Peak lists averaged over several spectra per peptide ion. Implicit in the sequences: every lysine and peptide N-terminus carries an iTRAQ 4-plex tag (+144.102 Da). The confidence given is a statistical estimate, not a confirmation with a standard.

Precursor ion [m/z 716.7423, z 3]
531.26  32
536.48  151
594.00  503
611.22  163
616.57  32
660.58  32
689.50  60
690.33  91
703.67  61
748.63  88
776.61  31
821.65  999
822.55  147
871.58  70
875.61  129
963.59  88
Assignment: KDPLESIDSGVLVSEK
Match confidence: 90%
Modified residues: only the fixed ones | Elemental formula: C86[13C]9H162N21[15N]3O31 | Backbone bonds with an ion: 5 of 15 | Protein match: Magnesium-chelatase subunit ChlI-1, chloroplastic (CHLI1, P16127) | Residues: 403-418 | Residues whose order the peaks leave open: K1-E5, S6-I7, G10-V13, S14-K16
Fragment assignments:
m/z 875.61: y7+
m/z 871.58: b5+
m/z 536.48: b7++
m/z 594.00: b8++
m/z 821.65: b13++
m/z 611.22: b3-H2O+

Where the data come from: The biological source of the sample is Arabidopsis thaliana. For these spectra the fragmentation method was CID. Fragment tolerance: 0.5 m/z.